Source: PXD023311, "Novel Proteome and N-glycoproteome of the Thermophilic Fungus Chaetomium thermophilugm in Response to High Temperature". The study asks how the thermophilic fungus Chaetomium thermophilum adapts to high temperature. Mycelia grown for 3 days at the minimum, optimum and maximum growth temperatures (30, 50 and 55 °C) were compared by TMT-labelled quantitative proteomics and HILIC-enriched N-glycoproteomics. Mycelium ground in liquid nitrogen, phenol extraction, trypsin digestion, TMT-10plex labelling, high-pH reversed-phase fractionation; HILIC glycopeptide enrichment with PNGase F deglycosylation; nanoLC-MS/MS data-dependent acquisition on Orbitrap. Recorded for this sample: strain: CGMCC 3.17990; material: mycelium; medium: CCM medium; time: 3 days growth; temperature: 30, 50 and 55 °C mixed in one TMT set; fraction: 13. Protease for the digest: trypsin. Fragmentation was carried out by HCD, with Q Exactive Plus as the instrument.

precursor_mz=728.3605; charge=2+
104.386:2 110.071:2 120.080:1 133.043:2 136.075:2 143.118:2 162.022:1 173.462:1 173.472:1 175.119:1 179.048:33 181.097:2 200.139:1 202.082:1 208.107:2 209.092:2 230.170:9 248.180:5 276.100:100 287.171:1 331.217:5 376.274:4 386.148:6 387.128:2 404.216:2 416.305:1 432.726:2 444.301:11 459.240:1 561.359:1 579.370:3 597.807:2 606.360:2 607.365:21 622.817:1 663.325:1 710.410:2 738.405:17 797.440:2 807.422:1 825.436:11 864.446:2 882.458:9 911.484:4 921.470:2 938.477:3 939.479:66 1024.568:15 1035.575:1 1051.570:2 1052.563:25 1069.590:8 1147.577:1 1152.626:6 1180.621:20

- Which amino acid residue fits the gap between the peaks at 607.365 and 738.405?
  The gap amounts to 131.040; the matching residue is methionine (M) at residue mass 131.040.

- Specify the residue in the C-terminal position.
  It is cysteine (C).

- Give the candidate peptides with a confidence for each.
  [TMT6plex]-TLYMSGGIQPC[Carbamidomethyl] (0.99)

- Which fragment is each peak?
  imm(C(cam)) at 133.043, imm(Y) at 136.075, y1 at 179.048, internal SGG at 202.082, cleaved tag at 230.170, y2 at 276.100, b1 at 331.217, y3-H2O at 386.148, y3-NH3 at 387.128, a2 at 416.305, b2 at 444.301, a3 at 579.370, b3 at 607.365, a4 at 710.410, b4 at 738.405, a5 at 797.440, b5-H2O at 807.422, b5 at 825.436, b6-H2O at 864.446, b6 at 882.458, a7 at 911.484, b7-H2O at 921.470, b7 at 939.479, a8 at 1024.568, b8 at 1052.563, a9 at 1152.626, b9 at 1180.621